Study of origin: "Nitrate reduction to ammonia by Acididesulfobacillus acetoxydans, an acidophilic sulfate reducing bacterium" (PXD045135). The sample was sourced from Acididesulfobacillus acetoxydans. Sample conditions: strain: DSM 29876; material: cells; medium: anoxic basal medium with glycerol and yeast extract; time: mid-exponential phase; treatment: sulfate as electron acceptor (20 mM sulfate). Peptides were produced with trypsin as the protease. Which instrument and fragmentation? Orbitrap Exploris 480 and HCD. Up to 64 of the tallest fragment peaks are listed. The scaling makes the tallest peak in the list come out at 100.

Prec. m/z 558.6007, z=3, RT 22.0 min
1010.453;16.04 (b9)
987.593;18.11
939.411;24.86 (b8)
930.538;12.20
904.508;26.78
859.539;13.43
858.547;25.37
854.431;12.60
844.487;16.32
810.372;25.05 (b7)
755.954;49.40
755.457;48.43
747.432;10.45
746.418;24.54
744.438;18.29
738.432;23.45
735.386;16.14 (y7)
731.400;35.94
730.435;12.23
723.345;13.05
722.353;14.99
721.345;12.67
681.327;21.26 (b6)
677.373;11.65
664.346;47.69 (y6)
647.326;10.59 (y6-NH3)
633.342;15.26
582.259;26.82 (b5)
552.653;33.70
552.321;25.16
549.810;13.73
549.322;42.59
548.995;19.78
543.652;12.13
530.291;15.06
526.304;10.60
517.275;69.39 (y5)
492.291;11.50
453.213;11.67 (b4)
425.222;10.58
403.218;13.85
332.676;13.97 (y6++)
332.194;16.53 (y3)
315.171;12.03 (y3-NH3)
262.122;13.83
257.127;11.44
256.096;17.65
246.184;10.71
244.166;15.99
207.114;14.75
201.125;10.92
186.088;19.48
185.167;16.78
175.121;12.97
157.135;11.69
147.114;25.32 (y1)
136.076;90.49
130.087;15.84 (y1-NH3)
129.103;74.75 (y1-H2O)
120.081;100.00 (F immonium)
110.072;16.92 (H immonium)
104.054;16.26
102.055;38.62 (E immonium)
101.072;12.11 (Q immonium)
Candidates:
1. TDVHEVEEAFGQGQK, high
Molecular formula: C71H108N20O27
Calculated mass: 1672.7693 Da
Mass error: +6.6 ppm
Matched intensity: 40%
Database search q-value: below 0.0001
From protein: Adenylosuccinate lyase (DEACI_1631, A0A8S0W2T4)
Observed mass: 1672.780 Da
Order not fixed by the main ion series: T1-H4, G11-Q12, G13-Q14